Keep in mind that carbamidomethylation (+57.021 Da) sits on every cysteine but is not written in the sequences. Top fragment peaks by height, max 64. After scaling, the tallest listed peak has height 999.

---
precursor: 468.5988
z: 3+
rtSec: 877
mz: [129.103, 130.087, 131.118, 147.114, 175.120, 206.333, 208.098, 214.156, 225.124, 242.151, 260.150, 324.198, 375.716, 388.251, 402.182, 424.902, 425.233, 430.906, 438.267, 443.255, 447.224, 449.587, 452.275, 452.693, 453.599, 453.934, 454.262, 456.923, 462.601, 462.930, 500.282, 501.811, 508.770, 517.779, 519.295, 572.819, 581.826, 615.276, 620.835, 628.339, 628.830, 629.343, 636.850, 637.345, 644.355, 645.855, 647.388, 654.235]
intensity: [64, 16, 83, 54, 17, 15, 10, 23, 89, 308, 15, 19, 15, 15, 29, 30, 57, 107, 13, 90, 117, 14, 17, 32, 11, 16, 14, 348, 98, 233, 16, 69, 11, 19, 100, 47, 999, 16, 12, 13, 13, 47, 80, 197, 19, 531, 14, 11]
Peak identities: 147.114 [y1]; 519.295 [y4]; 260.150 [y4++]; 647.388 [y5]; 324.198 [y5++]; 388.251 [y6++]; 452.275 [y7++]; 501.811 [y8++]; 581.826 [y9++]; 645.855 [y10++]; 430.906 [y10+++]; 242.151 [b2]; 402.182 [b3]; 443.255 [b7++]; 629.343 [b10++]; 129.103 [y1-H2O]; 130.087 [y1-NH3]; 637.345 [y10-NH3++]; 225.124 [b2-NH3]; 620.835 [b10-NH3++]; 214.156 [a2]; 462.601 [parent-H2O+++]; 462.930 [parent-NH3+++]
First choice: IQCVQKKPFQK (99%)
Mass error: -0.7 ppm; Bond coverage: 8 of 10; Order taken from the database: P8-Q10

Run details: For these spectra the fragmentation method was HCD. The peptides are synthetic standards.